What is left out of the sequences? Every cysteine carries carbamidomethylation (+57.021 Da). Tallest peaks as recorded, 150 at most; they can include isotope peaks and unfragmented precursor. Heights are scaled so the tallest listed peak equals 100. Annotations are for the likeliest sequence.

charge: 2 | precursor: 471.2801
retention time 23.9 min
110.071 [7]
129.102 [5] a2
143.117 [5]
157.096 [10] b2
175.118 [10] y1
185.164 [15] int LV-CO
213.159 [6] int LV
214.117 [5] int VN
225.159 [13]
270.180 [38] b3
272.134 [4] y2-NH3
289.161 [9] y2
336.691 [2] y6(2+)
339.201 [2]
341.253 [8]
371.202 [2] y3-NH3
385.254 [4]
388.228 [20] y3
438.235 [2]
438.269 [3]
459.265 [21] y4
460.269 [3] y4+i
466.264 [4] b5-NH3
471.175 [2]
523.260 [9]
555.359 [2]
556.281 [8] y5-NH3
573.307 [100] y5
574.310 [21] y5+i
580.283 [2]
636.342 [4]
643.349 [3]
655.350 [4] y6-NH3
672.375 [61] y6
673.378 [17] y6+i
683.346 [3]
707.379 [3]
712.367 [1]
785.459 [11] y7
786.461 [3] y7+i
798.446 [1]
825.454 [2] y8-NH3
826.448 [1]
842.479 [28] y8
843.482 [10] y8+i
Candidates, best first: {"VGLVNAVNR": "99%"}
Modified residues: none | Molecular formula: C40H72N14O12 | Theoretical neutral mass: 940.5454 Da | Precursor mass error: +0.2 ppm | Taxon: Mycolicibacterium smegmatis | Precursor neutral mass: 940.546 Da | Order taken from the database: none

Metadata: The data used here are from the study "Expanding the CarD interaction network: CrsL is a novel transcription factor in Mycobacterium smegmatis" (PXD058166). This sample is of Mycolicibacterium smegmatis origin. Recorded for this sample: material: cells; genotype: CarD-FLAG; treatment: anhydrotetracycline induction; dose: 1 ng/mL anhydrotetracycline; time: stationary phase (24 h); medium: Middlebrook 7H9 with 0.2% glycerol and 0.05% Tween 80; extract: anti-FLAG immunoprecipitation eluate. The proteins were cleaved with trypsin. Acquisition details: instrument Orbitrap Fusion Lumos, fragmentation HCD.